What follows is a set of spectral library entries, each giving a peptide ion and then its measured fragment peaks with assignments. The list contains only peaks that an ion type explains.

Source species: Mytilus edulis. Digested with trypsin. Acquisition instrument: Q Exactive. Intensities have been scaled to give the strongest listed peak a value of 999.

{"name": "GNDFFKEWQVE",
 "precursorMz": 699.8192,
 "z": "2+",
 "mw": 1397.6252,
 "mz_array": [101.071, 102.055, 120.081, 130.050, 148.060, 155.045, 159.091, 172.071, 229.118, 247.129, 270.072, 287.097, 405.214, 406.171, 417.141, 434.164, 552.279, 572.282, 820.358, 838.371, 965.468, 1024.448, 1152.503],
 "intensity_array": [346, 252, 999, 177, 834, 226, 544, 440, 270, 567, 210, 647, 135, 122, 127, 129, 77, 153, 166, 305, 138, 241, 170],
 "assignment": ["Imm-Q", "Imm-E", "Imm-F", "y1-H2O", "y1", "b2-NH3", "Imm-W", "b2", "y2-H2O", "y2", "b3-NH3", "b3", "internal FKE", "a4", "b4-NH3", "b4", "internal FFKE", "internal KEWQ", "b7-H2O", "b7", "y7", "b8", "b9"]}
Estimated confidence: 0.99

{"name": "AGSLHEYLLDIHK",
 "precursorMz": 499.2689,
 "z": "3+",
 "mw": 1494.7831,
 "mz_array": [110.071, 129.066, 129.102, 130.086, 136.076, 147.113, 173.128, 201.123, 251.150, 266.161, 267.108, 284.171, 338.181, 342.201, 366.178, 395.202, 397.254, 430.171, 479.260, 512.281, 543.253, 584.312, 595.285, 625.367, 730.353, 738.453, 758.345, 871.428, 901.504, 1030.545],
 "intensity_array": [999, 129, 361, 107, 445, 176, 79, 196, 232, 226, 113, 326, 34, 32, 127, 71, 207, 37, 66, 236, 35, 125, 126, 155, 34, 34, 151, 72, 69, 92],
 "assignment": ["Imm-H", "b2", "y1-H2O", "y1-NH3", "Imm-Y", "y1", "internal SL-CO", "internal SL", "internal LH", "y2-H2O", "internal HE", "y2", "internal SLH", "internal LLD", "internal DIH", "internal GSLH", "y3", "internal HEY", "internal LDIH", "y4", "internal LHEY", "y9++", "b6", "y5", "a7", "y6", "b7", "b8", "y7", "y8"]}
Estimated confidence: 0.99

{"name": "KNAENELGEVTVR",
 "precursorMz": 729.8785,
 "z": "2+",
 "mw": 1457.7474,
 "mz_array": [175.118, 201.122, 226.117, 375.232, 474.300, 660.364, 721.370, 773.452, 902.487, 1016.524, 1145.564, 1216.612, 1330.648],
 "intensity_array": [772, 217, 179, 210, 159, 662, 571, 484, 227, 712, 282, 999, 993],
 "assignment": ["y1", "internal VT", "b2-NH3", "y3", "y4", "y6", "p-NH3++", "y7", "y8", "y9", "y10", "y11", "y12"]}
Estimated confidence: 0.99

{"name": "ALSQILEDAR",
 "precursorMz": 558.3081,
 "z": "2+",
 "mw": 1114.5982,
 "mz_array": [84.044, 86.097, 101.071, 102.055, 157.133, 158.092, 173.128, 175.118, 183.114, 185.128, 199.179, 201.123, 215.138, 216.097, 227.175, 243.133, 246.155, 254.148, 329.183, 358.159, 361.181, 382.207, 413.723, 490.224, 603.308, 716.393, 827.425, 844.453, 931.483],
 "intensity_array": [72, 999, 59, 52, 627, 34, 28, 147, 19, 344, 48, 191, 36, 141, 34, 44, 352, 31, 37, 40, 36, 30, 26, 73, 291, 268, 52, 85, 250],
 "assignment": ["Imm-E-H2O", "Imm-L/I", "Imm-Q", "Imm-E", "a2", "y1-NH3", "internal LS-CO", "y1", "internal LS-H2O", "b2", "internal IL-CO", "internal LS", "internal LE-CO", "internal SQ", "internal IL", "internal LE", "y2", "b3-H2O", "internal LSQ", "internal LED", "y3", "b4-H2O", "y7-H2O++", "y4", "y5", "y6", "y7-NH3", "y7", "y8"]}
Estimated confidence: 0.99

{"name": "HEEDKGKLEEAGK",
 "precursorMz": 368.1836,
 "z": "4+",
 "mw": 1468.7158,
 "mz_array": [102.055, 110.071, 129.102, 130.086, 147.112, 186.123, 187.106, 204.133, 215.137, 239.113, 243.132, 249.097, 267.107, 275.170, 378.139, 386.201, 396.149, 404.215, 412.699, 416.230, 460.234, 493.164, 511.177, 515.240, 524.751, 533.255, 598.281, 646.339],
 "intensity_array": [122, 999, 874, 180, 149, 183, 38, 222, 26, 120, 33, 80, 274, 201, 167, 92, 73, 64, 40, 47, 25, 36, 145, 49, 26, 77, 29, 110],
 "assignment": ["Imm-E", "Imm-H", "y1-H2O", "y1-NH3", "y1", "y2-H2O", "y2-NH3", "y2", "internal LE-CO", "a2", "internal LE", "b2-H2O", "b2", "y3", "b3-H2O", "y4-H2O", "b3", "y4", "b7++", "y8++", "b8-H2O++", "b4-H2O", "b4", "y5-H2O", "b9-H2O++", "y5", "b10++", "y6"]}
Estimated confidence: 0.90

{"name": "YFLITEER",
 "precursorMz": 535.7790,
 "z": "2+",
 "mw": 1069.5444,
 "mz_array": [84.044, 86.097, 102.055, 112.087, 120.081, 136.075, 158.092, 175.118, 187.144, 199.180, 215.138, 227.175, 283.143, 287.134, 304.159, 311.137, 647.334, 760.417, 907.493],
 "intensity_array": [74, 999, 69, 56, 729, 912, 62, 321, 156, 205, 74, 139, 609, 29, 158, 224, 373, 613, 125],
 "assignment": ["Imm-E-H2O", "Imm-L/I", "Imm-E", "Imm-R-NH3", "Imm-F", "Imm-Y", "y1-NH3", "y1", "internal IT-CO", "internal LI-CO", "internal IT", "internal LI", "a2", "y2-NH3", "y2", "b2", "y5", "y6", "y7"]}
Estimated confidence: 0.99